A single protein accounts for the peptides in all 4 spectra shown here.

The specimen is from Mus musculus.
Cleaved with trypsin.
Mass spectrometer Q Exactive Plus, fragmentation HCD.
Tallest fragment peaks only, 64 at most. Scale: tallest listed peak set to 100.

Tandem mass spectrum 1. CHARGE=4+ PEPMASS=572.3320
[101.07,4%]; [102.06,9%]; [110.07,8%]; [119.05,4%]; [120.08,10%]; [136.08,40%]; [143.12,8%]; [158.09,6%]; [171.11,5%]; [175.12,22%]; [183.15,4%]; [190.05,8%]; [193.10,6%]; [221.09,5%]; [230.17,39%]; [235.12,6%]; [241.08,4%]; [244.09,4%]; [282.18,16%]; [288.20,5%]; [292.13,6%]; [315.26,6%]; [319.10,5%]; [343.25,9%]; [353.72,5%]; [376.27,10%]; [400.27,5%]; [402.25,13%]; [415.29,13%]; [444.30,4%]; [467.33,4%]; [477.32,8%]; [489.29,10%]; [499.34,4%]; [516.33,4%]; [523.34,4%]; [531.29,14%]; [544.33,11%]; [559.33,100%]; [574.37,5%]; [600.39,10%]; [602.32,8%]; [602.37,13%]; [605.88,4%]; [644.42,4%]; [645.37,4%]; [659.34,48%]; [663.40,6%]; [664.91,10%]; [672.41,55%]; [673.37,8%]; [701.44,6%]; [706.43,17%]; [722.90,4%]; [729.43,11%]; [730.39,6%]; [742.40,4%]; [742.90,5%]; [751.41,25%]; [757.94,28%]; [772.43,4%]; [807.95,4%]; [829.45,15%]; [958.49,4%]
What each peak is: 175.12 -> y1, 288.20 -> y2, 402.25 -> y3, 531.29 -> y4, 602.32 -> y5, 659.34 -> y6, 772.43 -> y7, 829.45 -> y8, 958.49 -> y9, 722.90 -> y11^2, 751.41 -> y12^2, 807.95 -> y13^2, 343.25 -> b1, 444.30 -> b2, 559.33 -> b3, 672.41 -> b4, 600.39 -> b7^2, 664.91 -> b8^2, 729.43 -> b9^2, 757.94 -> b10^2, 158.09 -> y1-17, 742.40 -> y12-18^2, 742.90 -> y12-17^2, 315.26 -> a1, 644.42 -> a4, 143.12 -> internal IG-28, 171.11 -> internal IG, 244.09 -> internal EN, 415.29 -> internal GK[+229.1629], 544.33 -> internal GK[+229.1629]E, 673.37 -> internal GK[+229.1629]EE, 102.06 -> E immonium, 230.17 -> cleaved tag
Peptide: [+229.1629]-ITDIIGK[+229.1629]EEGLGAENLR
Conf.: 99%

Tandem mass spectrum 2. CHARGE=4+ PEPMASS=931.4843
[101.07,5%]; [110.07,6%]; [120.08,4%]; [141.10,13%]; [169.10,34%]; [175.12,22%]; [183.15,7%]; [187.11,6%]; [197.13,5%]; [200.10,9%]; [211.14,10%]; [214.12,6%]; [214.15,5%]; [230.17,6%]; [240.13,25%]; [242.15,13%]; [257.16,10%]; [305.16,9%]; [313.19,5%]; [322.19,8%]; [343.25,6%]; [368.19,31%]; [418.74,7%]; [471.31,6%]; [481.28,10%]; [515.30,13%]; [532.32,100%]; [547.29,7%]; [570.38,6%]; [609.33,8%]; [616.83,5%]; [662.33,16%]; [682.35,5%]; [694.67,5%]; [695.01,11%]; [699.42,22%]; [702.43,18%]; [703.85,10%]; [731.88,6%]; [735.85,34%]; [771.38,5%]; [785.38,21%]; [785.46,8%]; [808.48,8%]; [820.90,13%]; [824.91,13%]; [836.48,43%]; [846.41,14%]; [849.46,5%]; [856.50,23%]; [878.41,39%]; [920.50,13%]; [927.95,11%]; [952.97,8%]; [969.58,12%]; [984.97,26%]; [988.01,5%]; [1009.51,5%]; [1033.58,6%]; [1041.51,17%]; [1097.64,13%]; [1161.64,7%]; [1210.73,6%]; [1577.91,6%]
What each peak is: 175.12 -> y1, 322.19 -> y2, 532.32 -> y4, 702.43 -> y6, 849.46 -> y7, 920.50 -> y8, 1033.58 -> y9, 1161.64 -> y10, 343.25 -> b1, 471.31 -> b2, 570.38 -> b3, 699.42 -> b4, 836.48 -> b5, 418.74 -> b5^2, 547.29 -> b7^2, 662.33 -> b9^2, 735.85 -> b10^2, 785.38 -> b11^2, 820.90 -> b12^2, 878.41 -> b13^2, 927.95 -> b14^2, 984.97 -> b15^2, 1041.51 -> b16^2, 305.16 -> y2-17, 515.30 -> y4-17, 785.46 -> y7-64, 856.50 -> y8-64, 969.58 -> y9-64, 1097.64 -> y10-64, 1210.73 -> y11-64, 1577.91 -> y15-64, 808.48 -> a5, 141.10 -> internal PA-28, 169.10 -> internal PA, 183.15 -> internal LP-28, 200.10 -> internal AQ, 211.14 -> internal LP, 214.12 -> internal VN, 214.15 -> internal QL-28, 240.13 -> internal PAA, 242.15 -> internal QL, 313.19 -> internal AQL, 368.19 -> internal PAAQ, 481.28 -> internal PAAQL, 609.33 -> internal PAAQLQ, 101.07 -> Q immonium, 110.07 -> H immonium, 120.08 -> F immonium, 230.17 -> cleaved tag
Peptide: [+229.1629]-LQVEHPC[+57.0215]TEM[+15.9949]VADVNLPAAQLQIAM[+15.9949]GIPLFR
Conf.: 99%

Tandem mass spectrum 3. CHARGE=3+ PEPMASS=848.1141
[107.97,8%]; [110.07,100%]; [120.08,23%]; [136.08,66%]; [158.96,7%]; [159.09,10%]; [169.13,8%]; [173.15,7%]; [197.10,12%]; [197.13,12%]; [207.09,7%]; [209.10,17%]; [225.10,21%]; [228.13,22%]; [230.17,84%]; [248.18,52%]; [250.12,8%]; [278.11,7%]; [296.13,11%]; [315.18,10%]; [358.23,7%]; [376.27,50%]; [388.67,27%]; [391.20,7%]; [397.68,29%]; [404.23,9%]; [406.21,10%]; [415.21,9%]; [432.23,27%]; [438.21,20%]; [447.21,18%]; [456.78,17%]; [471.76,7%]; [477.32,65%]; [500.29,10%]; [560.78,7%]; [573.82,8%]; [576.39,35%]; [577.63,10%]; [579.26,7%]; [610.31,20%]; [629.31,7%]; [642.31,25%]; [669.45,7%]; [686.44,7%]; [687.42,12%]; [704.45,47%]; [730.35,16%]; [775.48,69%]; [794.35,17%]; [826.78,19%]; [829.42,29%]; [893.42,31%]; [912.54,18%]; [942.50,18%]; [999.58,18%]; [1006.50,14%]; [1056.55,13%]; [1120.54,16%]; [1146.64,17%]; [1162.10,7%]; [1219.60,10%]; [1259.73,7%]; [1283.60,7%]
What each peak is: 376.27 -> y1, 477.32 -> y2, 576.39 -> y3, 704.45 -> y4, 775.48 -> y5, 912.54 -> y6, 456.78 -> y6^2, 999.58 -> y7, 500.29 -> y7^2, 1146.64 -> y8, 573.82 -> y8^2, 1259.73 -> y9, 432.23 -> b2, 579.26 -> b3, 794.35 -> b5, 893.42 -> b6, 1006.50 -> b7, 1120.54 -> b8, 686.44 -> y4-18, 687.42 -> y4-17, 629.31 -> b4-64, 730.35 -> b5-64, 829.42 -> b6-64, 942.50 -> b7-64, 1056.55 -> b8-64, 404.23 -> a2, 826.78 -> precursor-64^3, 197.10 -> internal SH-28, 207.09 -> internal SH-18, 209.10 -> internal HA, 225.10 -> internal SH, 228.13 -> internal LN, 250.12 -> internal NY-28, 278.11 -> internal NY, 296.13 -> internal SHA, 391.20 -> internal LNY, 110.07 -> H immonium, 120.08 -> F immonium, 136.08 -> Y immonium, 230.17 -> cleaved tag
Peptide: [+229.1629]-SDM[+15.9949]NTVLNYIFSHAQVTK[+229.1629]
Conf.: 99%

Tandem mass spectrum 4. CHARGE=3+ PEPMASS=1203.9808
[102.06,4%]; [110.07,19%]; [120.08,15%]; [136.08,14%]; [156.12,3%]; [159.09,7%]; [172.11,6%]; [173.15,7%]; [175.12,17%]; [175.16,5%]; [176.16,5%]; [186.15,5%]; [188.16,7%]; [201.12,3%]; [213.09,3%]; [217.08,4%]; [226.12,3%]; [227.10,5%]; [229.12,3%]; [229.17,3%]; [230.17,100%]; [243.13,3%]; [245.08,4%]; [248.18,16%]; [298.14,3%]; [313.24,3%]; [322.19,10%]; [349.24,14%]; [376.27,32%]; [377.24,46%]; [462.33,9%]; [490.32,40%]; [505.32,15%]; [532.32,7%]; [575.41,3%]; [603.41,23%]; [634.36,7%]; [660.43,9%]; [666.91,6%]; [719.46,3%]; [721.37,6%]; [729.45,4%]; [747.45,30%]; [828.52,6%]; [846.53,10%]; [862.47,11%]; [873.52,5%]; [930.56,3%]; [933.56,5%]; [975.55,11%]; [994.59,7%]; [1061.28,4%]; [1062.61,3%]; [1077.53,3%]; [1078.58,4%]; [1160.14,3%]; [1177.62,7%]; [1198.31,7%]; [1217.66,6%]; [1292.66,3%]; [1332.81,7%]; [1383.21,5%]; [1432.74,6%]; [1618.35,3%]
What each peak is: 376.27 -> y1, 505.32 -> y2, 634.36 -> y3, 862.47 -> y5, 975.55 -> y6, 1332.81 -> y7, 666.91 -> y7^2, 873.52 -> y11^2, 994.59 -> y13^2, 1160.14 -> y16^2, 1078.58 -> y25^3, 377.24 -> b1, 490.32 -> b2, 603.41 -> b3, 660.43 -> b4, 846.53 -> b6, 933.56 -> b7, 1062.61 -> b8, 1177.62 -> b9, 729.45 -> b5-18, 828.52 -> b6-18, 349.24 -> a1, 462.33 -> a2, 575.41 -> a3, 1198.31 -> precursor-17^3, 201.12 -> internal IS, 217.08 -> internal SE, 229.12 -> internal LD, 243.13 -> internal EI, 245.08 -> internal ED, 102.06 -> E immonium, 120.08 -> F immonium, 230.17 -> cleaved tag
Peptide: [+229.1629]-FIIGSVSEDNSEDEISNLVK[+229.1629]LDLEEK[+229.1629]
Conf.: 99%

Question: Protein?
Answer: Acetyl-CoA carboxylase 1 (Acaca, Q5SWU9).